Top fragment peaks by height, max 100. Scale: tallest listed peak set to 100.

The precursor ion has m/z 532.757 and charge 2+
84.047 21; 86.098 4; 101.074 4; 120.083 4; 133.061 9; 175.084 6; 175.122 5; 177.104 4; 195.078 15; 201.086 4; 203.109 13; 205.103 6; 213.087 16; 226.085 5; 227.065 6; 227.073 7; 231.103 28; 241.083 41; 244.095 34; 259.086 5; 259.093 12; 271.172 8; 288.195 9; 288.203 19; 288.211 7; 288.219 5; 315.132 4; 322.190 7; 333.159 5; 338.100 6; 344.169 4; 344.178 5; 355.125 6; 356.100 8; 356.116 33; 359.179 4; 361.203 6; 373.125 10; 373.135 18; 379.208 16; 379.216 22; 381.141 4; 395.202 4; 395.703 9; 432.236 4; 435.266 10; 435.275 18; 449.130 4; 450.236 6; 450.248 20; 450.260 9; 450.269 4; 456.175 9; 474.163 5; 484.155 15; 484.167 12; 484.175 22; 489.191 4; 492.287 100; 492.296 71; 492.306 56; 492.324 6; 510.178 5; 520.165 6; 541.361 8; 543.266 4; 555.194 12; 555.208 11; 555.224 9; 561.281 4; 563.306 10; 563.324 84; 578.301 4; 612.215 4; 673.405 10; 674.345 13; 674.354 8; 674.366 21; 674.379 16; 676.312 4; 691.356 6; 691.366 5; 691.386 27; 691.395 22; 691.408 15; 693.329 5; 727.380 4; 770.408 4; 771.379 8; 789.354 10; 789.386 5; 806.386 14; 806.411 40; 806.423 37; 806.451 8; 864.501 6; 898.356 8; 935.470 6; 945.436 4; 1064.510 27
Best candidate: EEDQAGFRI - 0.99
Elemental formula: C45H69N13O17
Protein match: PIH1 domain-containing protein 1 (PIH1D1, Q9NWS0)
Protein positions: 91-99
Taxon: Homo sapiens
Assignments: y2 at 288.203, y3 at 435.275, y4 at 492.296, y5 at 563.324, y6 at 691.386, y7 at 806.411, y8 at 935.470, b2 at 259.093, y2-NH3 at 271.172, y6-NH3 at 674.366, y7-NH3 at 789.386, y7-NH3++ at 395.202, b2-H2O at 241.083, b4-H2O at 484.167, b5-H2O at 555.208, b6-H2O at 612.215, int DQA at 315.132, int EDQ-H2O at 355.125, int EDQ at 373.135, int AGFR at 432.236, immonium L/I at 86.098, immonium F at 120.083

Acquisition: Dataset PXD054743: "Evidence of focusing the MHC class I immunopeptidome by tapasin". The biological material was derived from Homo sapiens. Experimental condition: strain: LCL 721.220; material: B-lymphoblast cell line; genotype: HLA-B*44:05 with tapasin; extract: MHC class I immunoaffinity purified peptides, acid eluted; fraction: 6. Measurement was carried out with no protease digestion. Acquisition instrument: TripleTOF 5600.